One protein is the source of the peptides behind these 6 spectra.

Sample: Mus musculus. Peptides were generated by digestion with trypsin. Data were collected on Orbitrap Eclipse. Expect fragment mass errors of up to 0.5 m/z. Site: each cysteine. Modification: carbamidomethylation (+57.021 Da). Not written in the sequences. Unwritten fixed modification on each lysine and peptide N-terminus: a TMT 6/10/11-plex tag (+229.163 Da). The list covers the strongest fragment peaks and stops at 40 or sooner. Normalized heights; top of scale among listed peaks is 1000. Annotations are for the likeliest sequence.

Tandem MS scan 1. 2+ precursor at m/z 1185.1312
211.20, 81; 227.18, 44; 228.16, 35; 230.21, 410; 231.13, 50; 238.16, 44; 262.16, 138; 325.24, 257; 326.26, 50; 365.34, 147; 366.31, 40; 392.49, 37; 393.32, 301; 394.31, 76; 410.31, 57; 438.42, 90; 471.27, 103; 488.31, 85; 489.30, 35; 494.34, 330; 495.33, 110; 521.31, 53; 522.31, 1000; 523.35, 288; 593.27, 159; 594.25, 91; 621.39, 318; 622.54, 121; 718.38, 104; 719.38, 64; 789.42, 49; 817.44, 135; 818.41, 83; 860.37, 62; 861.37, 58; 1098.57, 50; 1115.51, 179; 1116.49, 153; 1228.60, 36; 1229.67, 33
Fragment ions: 262.16 (y2) | 488.31 (y4) | 860.37 (y8) | 1115.51 (y11) | 1228.60 (y12) | 393.32 (b1) | 522.31 (b2) | 621.39 (b3) | 718.38 (b4) | 817.44 (b5) | 471.27 (y4-NH3) | 1098.57 (y11-NH3) | 365.34 (a1) | 494.34 (a2) | 593.27 (a3) | 789.42 (a5) | 394.31 (b1 iso1) | 489.30 (y4 iso1) | 523.35 (b2 iso1) | 622.54 (b3 iso1) | 719.38 (b4 iso1) | 818.41 (b5 iso1) | 1116.49 (y11 iso1) | 1229.67 (y12 iso1)
Putative IDs:
* YEVPVPLNIPSAPSSTPESR (0.99)

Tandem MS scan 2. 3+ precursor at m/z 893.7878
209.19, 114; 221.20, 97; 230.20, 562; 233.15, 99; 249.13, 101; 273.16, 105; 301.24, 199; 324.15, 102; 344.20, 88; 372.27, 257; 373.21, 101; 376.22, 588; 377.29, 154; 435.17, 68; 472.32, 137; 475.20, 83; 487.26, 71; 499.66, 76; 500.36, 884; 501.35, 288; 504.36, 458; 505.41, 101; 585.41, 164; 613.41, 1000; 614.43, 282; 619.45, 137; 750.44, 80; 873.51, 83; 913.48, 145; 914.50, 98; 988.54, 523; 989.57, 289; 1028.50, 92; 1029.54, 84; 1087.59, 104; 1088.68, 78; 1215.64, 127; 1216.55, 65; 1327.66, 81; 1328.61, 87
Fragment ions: 376.22 (y1) | 504.36 (y2) | 619.45 (y3) | 750.44 (y4) | 913.48 (y5) | 1028.50 (y6) | 1327.66 (y9) | 301.24 (b1) | 372.27 (b2) | 500.36 (b3) | 613.41 (b4) | 873.51 (b6) | 988.54 (b7) | 1087.59 (b8) | 1215.64 (b9) | 487.26 (y2-NH3) | 273.16 (a1) | 344.20 (a2) | 472.32 (a3) | 585.41 (a4) | 377.29 (y1 iso1) | 501.35 (b3 iso1) | 505.41 (y2 iso1) | 614.43 (b4 iso1) | 914.50 (y5 iso1) | 989.57 (b7 iso1) | 1216.55 (b9 iso1)
Putative IDs:
* AAQLPYDVQHADIDYMDQK (0.99)

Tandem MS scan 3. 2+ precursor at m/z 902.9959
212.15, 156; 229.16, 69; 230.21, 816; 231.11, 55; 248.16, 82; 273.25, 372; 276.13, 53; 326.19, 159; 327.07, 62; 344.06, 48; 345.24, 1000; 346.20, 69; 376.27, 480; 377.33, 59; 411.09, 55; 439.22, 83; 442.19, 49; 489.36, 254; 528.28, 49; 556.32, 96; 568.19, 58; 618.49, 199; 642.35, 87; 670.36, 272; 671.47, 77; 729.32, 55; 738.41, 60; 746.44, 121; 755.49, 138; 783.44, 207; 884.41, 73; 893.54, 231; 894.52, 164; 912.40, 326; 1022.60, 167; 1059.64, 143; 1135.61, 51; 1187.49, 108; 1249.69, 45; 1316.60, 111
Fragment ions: 376.27 (y1) | 489.36 (y2) | 618.49 (y3) | 746.44 (y4) | 893.54 (y5) | 1022.60 (y6) | 1135.61 (y7) | 1249.69 (y8) | 345.24 (b1) | 442.19 (b2) | 556.32 (b3) | 670.36 (b4) | 783.44 (b5) | 912.40 (b6) | 1059.64 (b7) | 1187.49 (b8) | 1316.60 (b9) | 729.32 (y4-NH3) | 528.28 (a3) | 642.35 (a4) | 755.49 (a5) | 884.41 (a6) | 377.33 (y1 iso1) | 671.47 (b4 iso1) | 894.52 (y5 iso1)
Putative IDs:
* DPNNLEFQEIK (0.99)

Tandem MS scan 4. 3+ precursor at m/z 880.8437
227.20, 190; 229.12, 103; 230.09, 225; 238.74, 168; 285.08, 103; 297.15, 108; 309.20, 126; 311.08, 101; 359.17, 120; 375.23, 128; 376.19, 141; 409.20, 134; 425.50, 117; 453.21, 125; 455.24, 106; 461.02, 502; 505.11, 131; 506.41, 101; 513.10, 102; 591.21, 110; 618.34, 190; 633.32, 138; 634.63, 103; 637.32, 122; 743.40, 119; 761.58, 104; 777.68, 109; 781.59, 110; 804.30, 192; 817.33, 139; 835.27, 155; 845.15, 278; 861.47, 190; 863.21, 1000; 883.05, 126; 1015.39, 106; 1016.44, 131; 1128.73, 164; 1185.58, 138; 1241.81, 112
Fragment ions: 376.19 (y1) | 633.32 (y4) | 761.58 (y5) | 1185.58 (y9) | 618.34 (b3) | 804.30 (b4) | 861.47 (b5) | 1015.39 (b7) | 1128.73 (b8) | 1241.81 (b9) | 883.05 (b14++) | 359.17 (y1-NH3) | 743.40 (y5-H2O) | 505.11 (y2 or b2)
Putative IDs:
* QFLWGPGLLITPVLDQGAEK (0.99)

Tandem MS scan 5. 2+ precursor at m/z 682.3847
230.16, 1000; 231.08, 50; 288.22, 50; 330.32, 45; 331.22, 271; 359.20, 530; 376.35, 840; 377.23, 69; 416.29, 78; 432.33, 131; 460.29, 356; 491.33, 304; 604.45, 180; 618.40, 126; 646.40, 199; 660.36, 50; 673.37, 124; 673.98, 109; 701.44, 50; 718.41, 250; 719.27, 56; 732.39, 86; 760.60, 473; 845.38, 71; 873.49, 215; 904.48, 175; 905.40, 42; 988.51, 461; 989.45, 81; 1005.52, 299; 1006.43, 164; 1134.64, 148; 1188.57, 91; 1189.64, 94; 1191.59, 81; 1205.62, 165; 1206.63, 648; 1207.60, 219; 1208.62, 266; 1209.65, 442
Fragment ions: 376.35 (y1) | 491.33 (y2) | 604.45 (y3) | 718.41 (y4) | 904.48 (y5) | 1005.52 (y6) | 359.20 (b1) | 460.29 (b2) | 646.40 (b3) | 760.60 (b4) | 873.49 (b5) | 988.51 (b6) | 701.44 (y4-NH3) | 331.22 (a1) | 432.33 (a2) | 618.40 (a3) | 732.39 (a4) | 673.37 (precursor-H2O++) | 377.23 (y1 iso1) | 719.27 (y4 iso1) | 905.40 (y5 iso1) | 989.45 (b6 iso1) | 1006.43 (y6 iso1)
Putative IDs:
* ETWNIDK (0.99)

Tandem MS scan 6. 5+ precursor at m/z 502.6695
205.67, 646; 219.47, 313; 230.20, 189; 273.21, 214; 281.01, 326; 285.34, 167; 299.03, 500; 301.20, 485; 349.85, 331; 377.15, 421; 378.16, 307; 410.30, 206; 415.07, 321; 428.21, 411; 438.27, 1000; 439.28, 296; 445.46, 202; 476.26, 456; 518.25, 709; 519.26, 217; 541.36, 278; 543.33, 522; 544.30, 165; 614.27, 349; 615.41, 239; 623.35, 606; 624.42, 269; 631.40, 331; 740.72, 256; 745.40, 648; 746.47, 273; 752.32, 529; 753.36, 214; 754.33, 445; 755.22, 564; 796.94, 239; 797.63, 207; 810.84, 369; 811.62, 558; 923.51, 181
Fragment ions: 377.15 (y3) | 476.26 (y4) | 623.35 (y5) | 752.32 (y6) | 445.46 (y7++) | 301.20 (b1) | 438.27 (b2) | 285.34 (b3++) | 349.85 (b4++) | 755.22 (b5) | 754.33 (b12++) | 810.84 (b13++) | 740.72 (b18+++) | 273.21 (a1) | 410.30 (a2) | 541.36 (a3 or b13+++) | 439.28 (b2 iso1) | 624.42 (y5 iso1) | 753.36 (y6 iso1)
Putative IDs:
* AHMEGSTVVRPLLHEFVSDR (0.99)

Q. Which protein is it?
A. Sucrase-isomaltase, intestinal (Mgam, A0A571BF69).